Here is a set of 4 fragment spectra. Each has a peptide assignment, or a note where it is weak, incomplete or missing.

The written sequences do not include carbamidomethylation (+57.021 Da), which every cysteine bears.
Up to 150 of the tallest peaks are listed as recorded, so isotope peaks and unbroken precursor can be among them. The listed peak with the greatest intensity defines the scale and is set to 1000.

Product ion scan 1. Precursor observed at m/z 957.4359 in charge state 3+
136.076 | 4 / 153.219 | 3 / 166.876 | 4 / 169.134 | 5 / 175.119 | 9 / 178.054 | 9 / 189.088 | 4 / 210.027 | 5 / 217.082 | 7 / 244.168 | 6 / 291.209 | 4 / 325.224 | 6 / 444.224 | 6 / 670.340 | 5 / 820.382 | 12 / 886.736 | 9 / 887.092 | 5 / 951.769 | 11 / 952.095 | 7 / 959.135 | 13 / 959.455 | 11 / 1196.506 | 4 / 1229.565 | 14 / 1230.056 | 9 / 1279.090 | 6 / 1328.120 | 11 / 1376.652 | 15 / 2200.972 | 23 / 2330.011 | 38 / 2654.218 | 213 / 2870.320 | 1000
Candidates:
1. SEPVKEESSELEQPFAQDTSSVGPDR and a sodium ion in place of a proton (+21.982 Da), position not fixed by the fragments (prob. 0.40)
Peaks accounted for: precursor+ = 2870.320 | y(24)+ = 2654.218 | y(21)+ = 2330.011 | y(20)+ = 2200.972 | y(13)+ = 1376.652 | y(22)++ = 1229.565 | precursor-NH3+++ = 951.769 | y(1)+ = 175.119 | b(2)+ = 217.082 | int. PVK = 325.224 | y(23)++ = 1279.090 | y(4)+ = 444.224 | b(6)+ = 670.340 | a(2)+ = 189.088

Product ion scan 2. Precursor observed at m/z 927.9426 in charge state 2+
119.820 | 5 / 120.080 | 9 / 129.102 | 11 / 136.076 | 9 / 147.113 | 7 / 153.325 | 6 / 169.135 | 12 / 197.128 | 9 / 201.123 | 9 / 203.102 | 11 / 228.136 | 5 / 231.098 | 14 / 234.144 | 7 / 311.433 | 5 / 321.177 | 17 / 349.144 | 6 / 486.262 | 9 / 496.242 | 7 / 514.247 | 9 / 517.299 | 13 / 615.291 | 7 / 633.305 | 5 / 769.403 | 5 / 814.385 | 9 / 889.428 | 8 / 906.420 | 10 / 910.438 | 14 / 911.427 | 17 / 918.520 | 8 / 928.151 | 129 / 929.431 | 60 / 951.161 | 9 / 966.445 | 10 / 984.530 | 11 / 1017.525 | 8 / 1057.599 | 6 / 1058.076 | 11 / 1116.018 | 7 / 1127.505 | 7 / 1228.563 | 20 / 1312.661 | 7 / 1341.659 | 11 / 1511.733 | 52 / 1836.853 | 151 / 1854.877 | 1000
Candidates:
1. EVDGLLTSEPMGSPVSSK with a sodium ion in place of a proton (+21.982 Da) (unlocalised) (prob. 0.40)
Peaks accounted for: precursor+ = 1854.877 | y(15)+ = 1511.733 | y(12)+ = 1228.563 | y(3)+ = 321.177 | y(5)+ = 517.299 | y(13)+ = 1341.659 | y(1)-H2O+ = 129.102 | b(9)+ = 966.445 | b(5)+ = 514.247 | a(2)+ = 201.123 | y(2)+ = 234.144 | b(5)-H2O+ = 496.242 | y(1)+ = 147.113 | y(11)+ = 1127.505

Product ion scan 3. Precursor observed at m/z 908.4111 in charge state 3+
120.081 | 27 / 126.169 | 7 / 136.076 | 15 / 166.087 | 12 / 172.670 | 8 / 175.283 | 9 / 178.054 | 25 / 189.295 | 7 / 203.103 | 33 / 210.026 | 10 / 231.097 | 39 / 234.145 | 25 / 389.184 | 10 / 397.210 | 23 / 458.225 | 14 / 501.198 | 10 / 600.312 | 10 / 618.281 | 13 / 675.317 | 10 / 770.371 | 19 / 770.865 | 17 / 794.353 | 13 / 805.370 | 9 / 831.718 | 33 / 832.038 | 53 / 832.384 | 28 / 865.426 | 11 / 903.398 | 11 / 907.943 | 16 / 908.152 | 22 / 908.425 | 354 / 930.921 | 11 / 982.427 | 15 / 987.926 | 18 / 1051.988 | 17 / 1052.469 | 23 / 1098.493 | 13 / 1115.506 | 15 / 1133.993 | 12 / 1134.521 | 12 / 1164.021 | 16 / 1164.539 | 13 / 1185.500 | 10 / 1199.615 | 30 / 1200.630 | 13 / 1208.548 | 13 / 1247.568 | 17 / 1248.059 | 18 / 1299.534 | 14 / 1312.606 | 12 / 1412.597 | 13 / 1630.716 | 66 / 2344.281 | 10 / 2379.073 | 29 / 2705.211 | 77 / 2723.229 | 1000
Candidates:
1. TELNYKNTEPVLDSDGSYFMYSK, carrying a sodium ion in place of a proton (+21.982 Da) at an undetermined site (prob. 0.90)
Peaks accounted for: precursor+ = 2723.229 | b(2)+ = 231.097 | a(2)+ = 203.103 | y(21)+++ = 831.718 | Imm-F = 120.081 | y(2)+ = 234.145 | y(3)+ = 397.210 | b(13)++ = 770.371 | y(17)++ = 987.926 | y(18)++ = 1051.988 | b(20)++ = 1164.021 | Imm-Y = 136.076 | y(8)+ = 982.427 | b(9)+ = 1115.506 | y(11)+ = 1299.534 | b(4)+ = 458.225 | y(12)+ = 1412.597 | b(19)++ = 1098.493 | y(16)++ = 930.921 | y(5)+ = 675.317 | b(14)-NH3++ = 805.370

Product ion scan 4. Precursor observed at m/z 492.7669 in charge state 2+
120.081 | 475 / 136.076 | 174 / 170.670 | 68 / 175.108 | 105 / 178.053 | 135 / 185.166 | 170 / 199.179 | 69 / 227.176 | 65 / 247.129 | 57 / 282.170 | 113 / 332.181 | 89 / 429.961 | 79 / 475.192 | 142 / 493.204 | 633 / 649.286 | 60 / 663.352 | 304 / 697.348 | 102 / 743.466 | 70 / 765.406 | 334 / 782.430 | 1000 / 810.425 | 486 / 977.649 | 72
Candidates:
1. ILAHNNFVG (prob. 0.55)
Peaks accounted for: a(7)+ = 782.430 | b(7)+ = 810.425 | Imm-F = 120.081 | b(6)+ = 663.352 | y(2)+ = 175.108 | b(6)++ = 332.181 | a(2)+ = 199.179 | b(2)+ = 227.176

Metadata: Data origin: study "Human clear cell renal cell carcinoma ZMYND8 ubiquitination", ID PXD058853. The sample was sourced from Homo sapiens. Digestion of the proteins employed trypsin. Recorded on LTQ Orbitrap Elite. Fragment peaks have been charge-reduced to 1+ wherever their charge could be determined.